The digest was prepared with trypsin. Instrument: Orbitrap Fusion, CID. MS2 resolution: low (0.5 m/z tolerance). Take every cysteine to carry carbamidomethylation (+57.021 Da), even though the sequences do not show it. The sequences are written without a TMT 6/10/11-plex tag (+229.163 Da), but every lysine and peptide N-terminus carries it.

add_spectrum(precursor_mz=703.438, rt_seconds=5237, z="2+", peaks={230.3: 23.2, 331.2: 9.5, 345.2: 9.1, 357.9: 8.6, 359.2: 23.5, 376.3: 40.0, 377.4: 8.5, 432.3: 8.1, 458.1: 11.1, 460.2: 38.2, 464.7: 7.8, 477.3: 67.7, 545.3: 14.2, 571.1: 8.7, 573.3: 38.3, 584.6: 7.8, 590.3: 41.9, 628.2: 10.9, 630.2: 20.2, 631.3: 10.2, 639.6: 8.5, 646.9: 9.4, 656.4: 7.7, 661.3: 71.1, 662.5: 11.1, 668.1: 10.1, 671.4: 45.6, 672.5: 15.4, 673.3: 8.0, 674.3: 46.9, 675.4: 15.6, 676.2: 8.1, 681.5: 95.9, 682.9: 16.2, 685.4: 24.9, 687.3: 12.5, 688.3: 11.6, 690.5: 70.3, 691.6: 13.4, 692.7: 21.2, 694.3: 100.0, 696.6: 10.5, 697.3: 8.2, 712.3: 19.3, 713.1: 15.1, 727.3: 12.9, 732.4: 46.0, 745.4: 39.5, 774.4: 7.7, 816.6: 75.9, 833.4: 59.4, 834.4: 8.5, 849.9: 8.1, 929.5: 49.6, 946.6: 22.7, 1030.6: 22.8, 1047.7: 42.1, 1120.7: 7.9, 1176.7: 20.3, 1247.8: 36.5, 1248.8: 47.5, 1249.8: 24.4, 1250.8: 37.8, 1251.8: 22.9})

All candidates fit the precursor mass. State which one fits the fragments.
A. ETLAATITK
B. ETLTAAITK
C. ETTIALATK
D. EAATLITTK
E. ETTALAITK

Best fit: B

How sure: near certain
Explained peaks:
- p-H2O^2, 694.3
- b6, 816.6
- y4, 661.3
- y2, 477.3
- y6, 833.4
- b7, 929.5
- b4, 674.3
- y5, 732.4
- y8, 1047.7
- y3, 590.3
- y1, 376.3
- b5, 745.4
- b3, 573.3
- b2, 460.2
- b1, 359.2
- b8, 1030.6
- y7, 946.6
- b4 13C, 675.4
- a3, 545.3
- y4 13C, 662.5
- a1, 331.2
- y1 13C, 377.4
- y6 13C, 834.4
- a2, 432.3
- y7-H2O^2, 464.7
- b4-H2O, 656.4